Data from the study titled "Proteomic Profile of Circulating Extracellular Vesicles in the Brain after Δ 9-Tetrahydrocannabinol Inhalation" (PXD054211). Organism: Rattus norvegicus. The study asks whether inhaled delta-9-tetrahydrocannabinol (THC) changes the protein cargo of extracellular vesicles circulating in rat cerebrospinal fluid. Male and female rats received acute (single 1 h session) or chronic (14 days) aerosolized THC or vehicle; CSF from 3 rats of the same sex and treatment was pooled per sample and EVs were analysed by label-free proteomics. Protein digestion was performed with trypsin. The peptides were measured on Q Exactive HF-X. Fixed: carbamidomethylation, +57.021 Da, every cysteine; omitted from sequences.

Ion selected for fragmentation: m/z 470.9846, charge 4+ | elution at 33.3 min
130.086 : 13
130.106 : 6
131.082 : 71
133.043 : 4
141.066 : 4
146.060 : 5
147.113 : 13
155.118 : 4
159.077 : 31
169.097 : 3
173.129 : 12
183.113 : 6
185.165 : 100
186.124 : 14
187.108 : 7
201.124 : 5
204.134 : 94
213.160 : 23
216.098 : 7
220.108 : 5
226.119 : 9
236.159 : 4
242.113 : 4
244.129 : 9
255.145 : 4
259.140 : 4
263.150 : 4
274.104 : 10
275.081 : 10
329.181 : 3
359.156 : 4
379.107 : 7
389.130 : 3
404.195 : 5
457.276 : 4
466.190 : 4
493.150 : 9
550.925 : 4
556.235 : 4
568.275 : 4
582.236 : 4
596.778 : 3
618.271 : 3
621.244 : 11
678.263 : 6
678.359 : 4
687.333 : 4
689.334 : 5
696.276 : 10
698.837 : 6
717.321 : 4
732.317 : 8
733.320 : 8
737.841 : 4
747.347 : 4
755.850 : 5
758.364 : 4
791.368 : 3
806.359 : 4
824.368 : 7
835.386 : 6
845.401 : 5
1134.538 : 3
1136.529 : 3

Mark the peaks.
y1+ +K at 147.113, y2+ +G at 204.134, y4+ +CW(+31.99) at 582.236, y5+ +N at 696.276, y6+ +K at 824.368, y12++ at 755.850, y13++ +A at 791.368, b2+ +VL at 213.160, y1-NH3+ at 130.086, y2-H2O+ at 186.124, y2-NH3+ at 187.108, y3-H2O+ at 404.195, y9-H2O+ at 1134.538, y11-H2O++ at 689.334, a2+ at 185.165, int SA-CO at 131.082, int SA-H2O at 141.066, int SA at 159.077, int LS-CO at 173.129, int LS-H2O at 183.113, int LS at 201.124, int TN at 216.098, int DK at 244.129, int SAD at 274.104, int NC at 275.081, int TNI at 329.181, int DDK at 359.156, int CW(+31.99) at 379.107, int SADD at 389.130, int KTNI at 457.276, int NCW(+31.99) at 493.150, int KNCW(+31.99) at 621.244, imm(C(cam)) at 133.043

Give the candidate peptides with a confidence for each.
VLSADDKTNIKNCW(+31.99)GK - 0.90

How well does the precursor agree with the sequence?
Using the theoretical m/z of 470.9847, one obtains an error of -0.3 ppm.

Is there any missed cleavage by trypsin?
2, namely after K7 and K11.

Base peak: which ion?
m/z 185.165: a2+, the first 2 residues (VL), charge 1+, minus CO.

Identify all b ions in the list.
b2.